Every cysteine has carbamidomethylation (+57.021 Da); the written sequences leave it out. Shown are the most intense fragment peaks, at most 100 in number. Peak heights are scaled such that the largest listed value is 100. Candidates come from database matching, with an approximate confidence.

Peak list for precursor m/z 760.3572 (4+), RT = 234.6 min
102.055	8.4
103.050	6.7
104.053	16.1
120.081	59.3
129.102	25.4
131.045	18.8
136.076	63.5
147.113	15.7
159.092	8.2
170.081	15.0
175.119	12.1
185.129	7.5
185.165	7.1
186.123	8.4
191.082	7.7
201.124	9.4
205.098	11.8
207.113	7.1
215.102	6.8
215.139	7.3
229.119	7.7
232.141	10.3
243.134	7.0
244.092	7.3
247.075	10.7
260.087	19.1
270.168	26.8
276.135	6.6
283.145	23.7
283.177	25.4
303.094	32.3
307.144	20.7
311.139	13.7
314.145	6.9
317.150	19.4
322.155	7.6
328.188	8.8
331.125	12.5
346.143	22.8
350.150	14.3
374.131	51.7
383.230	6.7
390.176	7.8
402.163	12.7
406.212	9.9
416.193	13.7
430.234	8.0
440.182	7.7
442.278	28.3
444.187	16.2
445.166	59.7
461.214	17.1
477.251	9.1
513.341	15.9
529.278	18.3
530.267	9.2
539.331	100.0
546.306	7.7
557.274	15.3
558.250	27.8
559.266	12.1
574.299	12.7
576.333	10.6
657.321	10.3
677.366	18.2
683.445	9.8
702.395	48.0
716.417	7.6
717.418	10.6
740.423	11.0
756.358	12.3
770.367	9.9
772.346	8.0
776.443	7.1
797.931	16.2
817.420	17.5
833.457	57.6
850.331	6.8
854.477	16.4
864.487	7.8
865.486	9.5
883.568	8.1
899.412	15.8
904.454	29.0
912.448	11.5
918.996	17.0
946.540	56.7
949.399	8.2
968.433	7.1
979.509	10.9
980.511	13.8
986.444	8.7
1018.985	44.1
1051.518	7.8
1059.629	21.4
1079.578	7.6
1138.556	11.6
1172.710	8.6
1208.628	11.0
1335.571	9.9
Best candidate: [Carbamyl]-SGDAAIVDMVPGKPMCVESFSDYPPLGR - very strong, 99%
Mods: carbamylation on the N-terminus | Elemental formula: C131H204N34O43S3 | Precursor error: +0.4 ppm | Stretches of unproven order: G2-D3, M9-V10, P11-E18, P25-L26
Assigned peaks:
  539.331 y5
  136.076 imm(Y)
  445.166 b5
  120.081 imm(F)
  374.131 b4
  702.395 y6
  1018.985 y18++
  303.094 b3
  904.454 y8
  442.278 y4
  558.250 b6
  270.168 y5++
  283.177 PGK internal
  346.143 VDM internal
  131.045 b1
  817.420 y7
  104.053 imm(M)
  756.358 y20+++
  175.119 y1
  1138.556 y10
  247.075 DM internal
  232.141 y2
  657.321 b7
  201.124 VE-CO internal
  328.188 IVD internal
  186.123 GK internal
  102.055 imm(E)
  772.346 b8
  1051.518 y9
  229.119 VE internal
  185.129 AI internal
  244.092 GDA internal
  215.102 VD internal
  103.050 a1

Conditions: The sample under study is from Homo sapiens. The sample: material: cell line; strain: KURAMOCHI. The digest was prepared with trypsin. Fragmentation used: HCD.